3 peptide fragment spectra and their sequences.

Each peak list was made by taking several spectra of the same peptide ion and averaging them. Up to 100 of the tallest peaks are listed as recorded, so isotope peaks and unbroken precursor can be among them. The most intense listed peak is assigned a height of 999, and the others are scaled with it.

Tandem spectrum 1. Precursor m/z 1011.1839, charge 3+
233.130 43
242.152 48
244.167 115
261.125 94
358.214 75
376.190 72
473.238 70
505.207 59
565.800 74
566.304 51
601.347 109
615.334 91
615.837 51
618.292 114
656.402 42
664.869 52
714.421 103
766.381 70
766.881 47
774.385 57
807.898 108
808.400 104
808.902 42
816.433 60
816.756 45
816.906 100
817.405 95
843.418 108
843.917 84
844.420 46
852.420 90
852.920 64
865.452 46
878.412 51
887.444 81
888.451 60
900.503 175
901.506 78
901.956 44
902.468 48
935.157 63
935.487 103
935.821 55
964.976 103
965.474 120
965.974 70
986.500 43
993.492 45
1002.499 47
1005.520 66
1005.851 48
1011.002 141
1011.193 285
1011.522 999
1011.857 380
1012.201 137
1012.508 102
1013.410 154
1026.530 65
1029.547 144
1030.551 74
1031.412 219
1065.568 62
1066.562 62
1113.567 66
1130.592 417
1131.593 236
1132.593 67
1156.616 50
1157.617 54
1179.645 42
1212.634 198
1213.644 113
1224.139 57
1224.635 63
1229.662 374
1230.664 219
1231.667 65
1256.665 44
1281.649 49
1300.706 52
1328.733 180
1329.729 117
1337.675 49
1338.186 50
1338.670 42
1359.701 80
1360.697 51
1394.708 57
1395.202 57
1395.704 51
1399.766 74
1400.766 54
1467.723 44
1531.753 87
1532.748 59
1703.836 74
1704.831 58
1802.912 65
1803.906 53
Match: LDLQN(+0.98)GRIDSVFGDTAVVTEWLKDNPK, 99%
Identified fragments:
parent^3 iso1	1011.522
y9	1130.592
parent^3 iso2	1011.857
y10	1229.662
parent^3	1011.193
y9 iso1	1131.593
y10 iso1	1230.664
b11	1212.634
y11	1328.733
y7	900.503
y8	1029.547
parent^3 iso3	1012.201
y11 iso1	1329.729
y2	244.167
b11 iso1	1213.644
b15-18^2	807.898
b16-18^2	843.418
b15-18^2 iso1	808.400
y25^3 iso1	935.487
y6	714.421
b15^2	816.906
b15^2 iso1	817.405
y10^2	615.334
b16^2	852.420
b14	1531.753
b16-18^2 iso1	843.917
b12	1359.701
y7 iso1	901.506
y3	358.214
y9^2	565.800
y8 iso1	1030.551
y12	1399.766
b16	1703.836
y4	473.238
b14^2	766.381
y9 iso2	1132.593
b10	1113.567
b9	1026.530
y10 iso2	1231.667
b17	1802.912
b16^2 iso1	852.920
y22^2 iso1	1224.635
y25^3	935.157
b14 iso1	1532.748
b16 iso1	1704.831
b25^2	1394.708
b25^2 iso1	1395.202
y22^2	1224.139
y25^3 iso2	935.821
y12 iso1	1400.766
b17 iso1	1803.906
y11^2	664.869
b12 iso1	1360.697
b25^2 iso2	1395.704
y9^2 iso1	566.304
y10^2 iso1	615.837
b24^2 iso1	1338.186
y23^2	1281.649
b24^2	1337.675
b17^2 iso1	902.468
internal LQ	242.152
b14^2 iso1	766.881
b16-18^2 iso2	844.420
b19-17^2	993.492
b17^2	901.956
b15-18^2 iso2	808.902
b24^2 iso2	1338.670

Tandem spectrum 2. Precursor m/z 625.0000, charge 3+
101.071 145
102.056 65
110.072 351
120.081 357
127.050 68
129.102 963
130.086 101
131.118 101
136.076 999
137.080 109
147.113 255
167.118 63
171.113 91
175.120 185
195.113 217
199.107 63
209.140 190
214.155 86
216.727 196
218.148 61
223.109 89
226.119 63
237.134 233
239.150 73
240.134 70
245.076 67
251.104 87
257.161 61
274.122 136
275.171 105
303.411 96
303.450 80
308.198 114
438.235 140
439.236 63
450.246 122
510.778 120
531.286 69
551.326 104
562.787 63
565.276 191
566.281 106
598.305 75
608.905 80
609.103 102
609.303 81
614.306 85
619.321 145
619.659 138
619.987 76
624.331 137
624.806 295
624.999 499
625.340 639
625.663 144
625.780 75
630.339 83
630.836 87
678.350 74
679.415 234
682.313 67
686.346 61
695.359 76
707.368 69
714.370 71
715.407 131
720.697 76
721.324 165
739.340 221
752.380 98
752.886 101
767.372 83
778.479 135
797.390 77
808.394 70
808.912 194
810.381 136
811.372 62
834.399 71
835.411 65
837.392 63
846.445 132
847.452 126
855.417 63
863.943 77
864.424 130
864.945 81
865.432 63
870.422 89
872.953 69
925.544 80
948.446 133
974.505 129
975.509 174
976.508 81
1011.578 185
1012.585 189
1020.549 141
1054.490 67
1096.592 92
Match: KQIDEYGNFVKIYGAK, 99%
Identified fragments:
imm. Y	136.076
y1-18	129.102
parent^3 iso1	625.340
parent^3	624.999
b2-18^2	120.081
y1	147.113
y6	679.415
y14^2	808.912
imm. Q	101.071
parent-17^3	619.321
y4	438.235
parent-17^3 iso1	619.659
y7	778.479
b8	948.446
y15-17^2	864.424
imm. Y iso1	137.080
y3	275.171
y5	551.326
y1-17	130.086
y13^2 iso1	752.886
y13^2	752.380
y10	1096.592
y11^2 iso1	630.836
b5	614.306
y11^2	630.339
y8	925.544
b15^2	863.943
parent-17^3 iso2	619.987
b2-18	239.150
b7	834.399
b2-17	240.134
y15^2	872.953
imm. E	102.056
b7 iso1	835.411
b15-17^2	855.417
y4 iso1	439.236
y12-17^2	686.346
y2	218.148
b2	257.161

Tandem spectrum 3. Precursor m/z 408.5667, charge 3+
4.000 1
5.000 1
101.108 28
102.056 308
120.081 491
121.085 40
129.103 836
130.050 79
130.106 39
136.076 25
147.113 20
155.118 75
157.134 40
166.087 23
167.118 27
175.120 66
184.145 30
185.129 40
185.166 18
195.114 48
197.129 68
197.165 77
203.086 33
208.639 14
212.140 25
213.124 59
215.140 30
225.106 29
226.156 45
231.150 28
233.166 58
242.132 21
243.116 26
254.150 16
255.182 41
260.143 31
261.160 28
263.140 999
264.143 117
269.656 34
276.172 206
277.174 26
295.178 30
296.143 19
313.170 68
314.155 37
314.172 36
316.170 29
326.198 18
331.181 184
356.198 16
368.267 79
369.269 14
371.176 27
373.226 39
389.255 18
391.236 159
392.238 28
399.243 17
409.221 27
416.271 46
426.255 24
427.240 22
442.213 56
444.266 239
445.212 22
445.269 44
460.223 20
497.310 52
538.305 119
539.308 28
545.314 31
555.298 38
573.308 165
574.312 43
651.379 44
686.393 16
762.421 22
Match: KMALELFKPF, 99%
Identified fragments:
y2	263.140
imm. F	120.081
imm. E	102.056
b4	444.266
internal FK	276.172
b3	331.181
b5	573.308
y3	391.236
y4	538.305
y2 iso1	264.143
b3-18	313.170
internal LF-28	233.166
a4	416.271
internal KP	226.156
b4 iso1	445.269
b5 iso1	574.312
internal AL-28	157.134
internal AL	185.129
imm. F iso1	121.085
y3-18	373.226
b5-18	555.298
b3-17	314.155
internal ALE	314.172
y4^2	269.656
internal MA	203.086
b2	260.143
a5	545.314
internal MAL	316.170
y4 iso1	539.308
y3 iso1	392.238
a1	101.108
internal LF	261.160
b2-17	243.116
internal FK iso1	277.174
b4-18	426.255
y1	166.087
b4-17	427.240
y6-18	762.421
internal MALE	445.212
b2-18	242.132
y5^2	326.198
internal LFK	389.255
b6	686.393

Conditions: The material is from Escherichia coli. Spectra were acquired by HCD fragmentation.